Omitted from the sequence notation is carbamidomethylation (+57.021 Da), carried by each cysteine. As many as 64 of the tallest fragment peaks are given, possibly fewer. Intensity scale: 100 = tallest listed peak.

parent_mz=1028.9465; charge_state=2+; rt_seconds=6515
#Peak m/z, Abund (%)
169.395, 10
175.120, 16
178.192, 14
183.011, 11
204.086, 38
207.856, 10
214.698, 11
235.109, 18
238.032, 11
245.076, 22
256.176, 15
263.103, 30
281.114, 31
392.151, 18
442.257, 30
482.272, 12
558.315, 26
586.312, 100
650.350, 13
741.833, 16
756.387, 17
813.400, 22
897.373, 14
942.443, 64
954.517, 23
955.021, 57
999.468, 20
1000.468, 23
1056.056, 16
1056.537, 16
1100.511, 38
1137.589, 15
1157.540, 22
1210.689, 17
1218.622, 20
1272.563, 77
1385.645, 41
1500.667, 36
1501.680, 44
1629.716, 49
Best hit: RVWGSP(+15.99)GGEGTGDLDEFDF [75%]
Measured neutral mass: 2055.878 Da
Peaks accounted for:
  245.076 int DE
  256.176 b2
  263.103 y2-H2O
  281.114 y2
  442.257 b3
  558.315 a5
  586.312 b5
  741.833 b15-H2O 2+
  756.387 b7
  813.400 b8
  942.443 b9
  999.468 b10
  1000.468 b10 isotope
  1100.511 b11
  1157.540 b12
  1272.563 b13
  1385.645 b14
  1500.667 b15
  1501.680 b15 isotope
  1629.716 b16

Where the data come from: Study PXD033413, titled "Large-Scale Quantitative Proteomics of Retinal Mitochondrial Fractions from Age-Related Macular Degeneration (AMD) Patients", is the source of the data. The analysed material came from Homo sapiens. Sample details: material: retinal pigment epithelium, organelle-enriched fraction; clinical group: early AMD (Minnesota Grading System stage 2). Protease: trypsin. The experiment used Orbitrap Fusion Lumos as its mass spectrometer.